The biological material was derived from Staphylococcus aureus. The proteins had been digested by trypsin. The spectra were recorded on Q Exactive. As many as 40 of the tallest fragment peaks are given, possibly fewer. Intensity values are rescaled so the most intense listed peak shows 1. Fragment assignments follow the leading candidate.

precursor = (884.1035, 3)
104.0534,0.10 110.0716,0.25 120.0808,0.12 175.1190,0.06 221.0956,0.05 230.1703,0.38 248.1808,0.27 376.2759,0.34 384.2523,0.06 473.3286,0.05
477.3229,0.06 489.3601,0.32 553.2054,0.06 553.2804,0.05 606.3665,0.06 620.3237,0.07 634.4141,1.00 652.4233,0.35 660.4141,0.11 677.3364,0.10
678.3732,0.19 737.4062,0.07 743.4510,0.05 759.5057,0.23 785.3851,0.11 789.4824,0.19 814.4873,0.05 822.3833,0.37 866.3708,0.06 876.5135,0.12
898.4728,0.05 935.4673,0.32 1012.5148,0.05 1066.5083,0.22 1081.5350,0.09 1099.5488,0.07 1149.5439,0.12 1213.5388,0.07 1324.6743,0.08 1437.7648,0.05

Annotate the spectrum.
ion	m/z
y3-H2O	634.4141
whole tag	230.1703
b5	822.3833
y3	652.4233
y1	376.2759
b6	935.4673
y2	489.3601
imm. H	110.0716
b7	1066.5083
y4	789.4824
imm. F	120.0808
y5	876.5135
b8-CH4SO	1149.5439
imm. M	104.0534
y9	1324.6743
b8	1213.5388
b3	620.3237
y10	1437.7648

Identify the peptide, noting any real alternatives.
(+229.16)-FNESDLMM(+15.99)IGEDFSHYLK(+229.16) (prob. 95%)

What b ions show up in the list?
b3, b5, b6, b7 and b8.

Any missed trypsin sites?
It has none.